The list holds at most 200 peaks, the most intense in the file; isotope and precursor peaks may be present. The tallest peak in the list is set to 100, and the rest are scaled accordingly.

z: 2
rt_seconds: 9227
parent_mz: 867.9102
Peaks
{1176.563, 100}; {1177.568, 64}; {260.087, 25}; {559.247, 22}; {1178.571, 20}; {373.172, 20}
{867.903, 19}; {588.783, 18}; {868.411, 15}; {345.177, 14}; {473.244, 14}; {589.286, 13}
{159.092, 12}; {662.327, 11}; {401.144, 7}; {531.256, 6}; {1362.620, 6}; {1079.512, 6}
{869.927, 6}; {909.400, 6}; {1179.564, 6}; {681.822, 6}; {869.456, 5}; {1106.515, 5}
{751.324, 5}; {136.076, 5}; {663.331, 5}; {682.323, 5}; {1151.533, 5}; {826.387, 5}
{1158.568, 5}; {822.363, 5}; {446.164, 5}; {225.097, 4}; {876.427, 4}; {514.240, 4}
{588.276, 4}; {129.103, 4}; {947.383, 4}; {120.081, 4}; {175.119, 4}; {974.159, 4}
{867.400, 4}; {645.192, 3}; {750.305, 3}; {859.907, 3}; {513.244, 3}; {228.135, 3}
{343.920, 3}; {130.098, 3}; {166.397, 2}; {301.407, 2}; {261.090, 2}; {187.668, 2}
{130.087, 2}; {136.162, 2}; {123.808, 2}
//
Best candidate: SGDIWPGLSAYDNSPR - very strong, 99%
Mass error: +2.8 ppm; Intensity explained: 78%; Cleavages seen: 10 of 15; Source protein: Bcl-2-associated transcription factor 1 (BCLAF1, Q9NYF8); Protein positions: 209-224; Protein's organism: Homo sapiens; Observed mass: 1733.806 Da; Order not shown by the fragments: S1-D3, G7-L8, N13-P15
Interpreted peaks:
y1 +R 175.119
y4 +NSP 473.244
y5 +D 588.276
y6 +Y 751.324
y7 +A 822.363
y8 +S 909.400
y10 +GL 1079.512
y11 +P 1176.563
y11(2+) 588.783
y12 +W 1362.620
y12(2+) 681.822
b3 +SGD 260.087
b4 +I 373.172
b5 +W 559.247
y10-H2O(2+) 531.256
y11-H2O 1158.568
a4 345.177
precursor(2+) 867.903
Imm-Y 136.076
Imm-W 159.092
b3 M+1 261.090
y11(2+) M+1 589.286
y12(2+) M+1 682.323
precursor(2+) M+1 868.411
y11 M+1 1177.568
y11 M+2 1178.571
y11 M+3 1179.564

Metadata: Taxon: Homo sapiens. Conditions of this sample: material: peripheral blood mononuclear cell nuclear extract; treatment: none (nuclear proteome); extract: nuclear extract, FASP digest; method: label-free, SAX fractionation; fraction: SAX pH 5. Fragmentation: HCD.